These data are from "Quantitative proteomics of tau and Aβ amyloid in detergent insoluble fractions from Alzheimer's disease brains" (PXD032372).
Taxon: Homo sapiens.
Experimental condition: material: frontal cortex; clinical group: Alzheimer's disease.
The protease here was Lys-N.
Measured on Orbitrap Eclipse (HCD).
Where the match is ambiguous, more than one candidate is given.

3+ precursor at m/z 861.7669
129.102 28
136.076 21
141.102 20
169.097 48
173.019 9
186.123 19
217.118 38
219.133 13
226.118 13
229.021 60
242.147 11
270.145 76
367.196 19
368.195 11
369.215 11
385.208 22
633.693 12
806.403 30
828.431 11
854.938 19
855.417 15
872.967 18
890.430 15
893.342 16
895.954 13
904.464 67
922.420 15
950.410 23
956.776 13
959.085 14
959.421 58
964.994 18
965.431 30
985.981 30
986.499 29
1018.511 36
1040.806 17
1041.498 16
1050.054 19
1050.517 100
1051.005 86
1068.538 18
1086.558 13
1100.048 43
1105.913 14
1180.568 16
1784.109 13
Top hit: KVFGLQGVSRGM(+15.99)YDGPVYEVPATP
P(correct): 90%
PTMs: oxidation on M12
Chemical formula: C117H179N29O35S
Precursor mass error: -1.9 ppm
Explained intensity: 37%
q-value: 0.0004
Precursor neutral mass: 2582.279 Da
Peak labels: 217.118 = y2, 385.208 = y4, 806.403 = b15(2+), 854.938 = b16(2+), 904.464 = b17(2+), 1050.517 = b19(2+), 1100.048 = b20(2+), 270.145 = y3-H2O, 367.196 = y4-H2O, 895.954 = b17-NH3(2+), 369.215 = internal VPAT, 136.076 = imm Y